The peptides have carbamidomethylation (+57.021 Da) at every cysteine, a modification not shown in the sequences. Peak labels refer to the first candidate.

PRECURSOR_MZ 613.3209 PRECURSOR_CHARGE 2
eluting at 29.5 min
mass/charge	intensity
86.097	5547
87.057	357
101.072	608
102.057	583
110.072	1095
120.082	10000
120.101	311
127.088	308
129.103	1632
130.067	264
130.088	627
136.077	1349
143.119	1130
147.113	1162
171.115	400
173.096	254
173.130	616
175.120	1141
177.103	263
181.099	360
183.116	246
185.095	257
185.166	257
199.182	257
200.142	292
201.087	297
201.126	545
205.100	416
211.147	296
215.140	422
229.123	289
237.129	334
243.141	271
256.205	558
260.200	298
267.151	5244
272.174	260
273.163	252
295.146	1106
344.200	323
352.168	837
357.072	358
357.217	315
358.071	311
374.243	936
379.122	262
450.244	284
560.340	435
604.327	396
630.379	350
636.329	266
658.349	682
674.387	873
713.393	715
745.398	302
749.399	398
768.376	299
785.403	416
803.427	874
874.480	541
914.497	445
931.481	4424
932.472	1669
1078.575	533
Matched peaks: 147.113 y1 +K; 260.200 y2 +L; 374.243 y3 +N; 560.340 y5 +SV; 674.387 y6 +N; 803.427 y7 +E; 874.480 y8 +A; 931.481 y9 +G; 1078.575 y10 +F; 295.146 b2 +FF; 352.168 b3 +G; 129.103 y1-H2O; 130.088 y1-NH3; 357.217 y3-NH3; 785.403 y7-H2O; 267.151 a2; 177.103 internal FG-CO; 201.087 internal AE; 205.100 internal FG; 86.097 imm L/I; 87.057 imm N; 102.057 imm E; 120.082 imm F
Proposed sequence: FFGAENSVNLK
Confidence in the match: high
Mods: none | Molecular formula: C56H84N14O17 | Mass error: +10.9 ppm | Explained intensity: 66% | Backbone bonds with an ion: 9 of 10 | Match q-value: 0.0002 | Protein's organism: Homo sapiens | Observed mass: 1224.627 Da

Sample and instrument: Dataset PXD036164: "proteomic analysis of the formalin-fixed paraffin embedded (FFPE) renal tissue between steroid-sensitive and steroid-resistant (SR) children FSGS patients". Sample: Homo sapiens. Experimental condition: material: kidney biopsy, formalin-fixed paraffin-embedded; clinical group: focal segmental glomerulosclerosis (children). Digest: trypsin. MS2 spectra: HCD, acquired on Q Exactive HF.